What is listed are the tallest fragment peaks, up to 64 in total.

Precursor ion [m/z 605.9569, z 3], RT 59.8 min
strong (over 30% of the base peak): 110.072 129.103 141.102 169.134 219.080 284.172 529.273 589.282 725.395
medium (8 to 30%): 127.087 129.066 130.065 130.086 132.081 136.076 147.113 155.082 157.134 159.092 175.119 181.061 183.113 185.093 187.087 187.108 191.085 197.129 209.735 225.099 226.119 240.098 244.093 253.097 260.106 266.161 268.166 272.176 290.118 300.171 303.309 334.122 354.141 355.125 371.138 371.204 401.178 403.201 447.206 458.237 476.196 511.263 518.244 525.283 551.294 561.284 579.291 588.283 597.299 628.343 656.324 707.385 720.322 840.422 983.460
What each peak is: 110.072 -> imm. H, 129.103 -> y1-H2O, 130.086 -> y1-NH3, 147.113 -> y1, 159.092 -> imm. W, 169.134 -> PV-CO internal, 191.085 -> M(+15.99)A-CO internal, 197.129 -> PV internal, 219.080 -> M(+15.99)A internal, 225.099 -> SH internal, 244.093 -> QD internal, 260.106 -> MQ internal, 266.161 -> y2-H2O, 268.166 -> PVA internal, 272.176 -> a2, 284.172 -> y2, 290.118 -> M(+15.99)AA internal, 300.171 -> b2, 334.122 -> WM(+15.99) internal, 371.204 -> y3, 447.206 -> b3, 458.237 -> y4, 476.196 -> WM(+15.99)AA internal, 511.263 -> y5-H2O, 518.244 -> b4, 525.283 -> b5-CH4SO, 529.273 -> y5, 561.284 -> a5, 579.291 -> PVASSH internal, 589.282 -> b5, 628.343 -> y6, 656.324 -> b6-CH4SO, 707.385 -> y7-H2O, 720.322 -> b6, 725.395 -> y7, 840.422 -> y8
Proposed sequence: LWM(+15.99)AAMQQDPVASSHK (99%)
Monoisotopic mass: 1814.8444 Da
Error: +2.5 ppm
Intensity explained: 68%
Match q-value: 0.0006
Protein's organism: Mus musculus
Neutral mass: 1814.849 Da

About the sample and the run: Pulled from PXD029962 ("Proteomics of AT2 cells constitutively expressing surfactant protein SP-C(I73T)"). Material from Mus musculus was analysed. Recorded for this sample: strain: C57BL/6J; material: isolated lung alveolar type 2 cells; genotype: wild type (WT/CreERT). Digestion protease: trypsin. MS/MS on Q Exactive HF, fragmentation by HCD.